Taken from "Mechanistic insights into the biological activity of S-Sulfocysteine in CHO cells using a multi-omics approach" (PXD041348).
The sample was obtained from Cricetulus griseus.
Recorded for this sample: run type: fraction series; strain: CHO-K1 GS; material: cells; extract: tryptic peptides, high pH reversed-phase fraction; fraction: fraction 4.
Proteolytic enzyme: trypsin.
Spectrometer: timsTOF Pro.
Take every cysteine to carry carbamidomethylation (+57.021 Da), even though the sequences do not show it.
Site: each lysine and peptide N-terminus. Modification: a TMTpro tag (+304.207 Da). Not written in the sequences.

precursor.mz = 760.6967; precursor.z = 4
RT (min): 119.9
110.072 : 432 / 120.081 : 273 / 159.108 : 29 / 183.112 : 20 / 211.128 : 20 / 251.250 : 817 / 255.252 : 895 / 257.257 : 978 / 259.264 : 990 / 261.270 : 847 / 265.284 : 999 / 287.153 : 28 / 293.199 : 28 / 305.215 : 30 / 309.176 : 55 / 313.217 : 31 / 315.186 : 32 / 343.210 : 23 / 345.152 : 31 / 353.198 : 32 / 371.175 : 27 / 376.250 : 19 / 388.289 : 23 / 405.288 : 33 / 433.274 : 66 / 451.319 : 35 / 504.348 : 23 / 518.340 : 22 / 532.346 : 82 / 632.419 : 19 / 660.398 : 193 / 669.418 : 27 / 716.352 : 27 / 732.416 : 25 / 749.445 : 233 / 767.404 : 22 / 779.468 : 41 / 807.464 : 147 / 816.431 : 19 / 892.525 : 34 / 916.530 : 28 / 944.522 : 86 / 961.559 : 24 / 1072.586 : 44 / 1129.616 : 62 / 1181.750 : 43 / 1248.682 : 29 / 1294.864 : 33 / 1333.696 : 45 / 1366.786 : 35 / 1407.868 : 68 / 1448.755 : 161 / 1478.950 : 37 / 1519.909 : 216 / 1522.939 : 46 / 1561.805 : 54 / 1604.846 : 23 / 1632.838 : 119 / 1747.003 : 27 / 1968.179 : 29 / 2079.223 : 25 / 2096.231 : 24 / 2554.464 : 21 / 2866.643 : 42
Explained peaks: {"451.319": "y1", "749.445": "y4", "1181.750": "y5", "1478.950": "y8", "1968.179": "y13", "2096.231": "y14", "433.274": "b1", "532.346": "b2", "660.398": "b3", "807.464": "b4", "944.522": "b5", "1072.586": "b6", "1129.616": "b7", "1333.696": "b9", "1561.805": "b11", "1632.838": "b12", "732.416": "y4-NH3", "2079.223": "y14-NH3", "716.352": "b10-NH3^2", "504.348": "a2", "779.468": "a4", "916.530": "a5", "1604.846": "a12", "110.072": "imm. H", "120.081": "imm. F", "305.215": "intact tag"}
Proposed peptide: QVQFHQGFGDLAILKPSNK
Assignment confidence: confident
Molecular formula: C121[13C]21H226N30[15N]6O36
Precursor error: +3.0 ppm
Cleavages seen: 13 of 18
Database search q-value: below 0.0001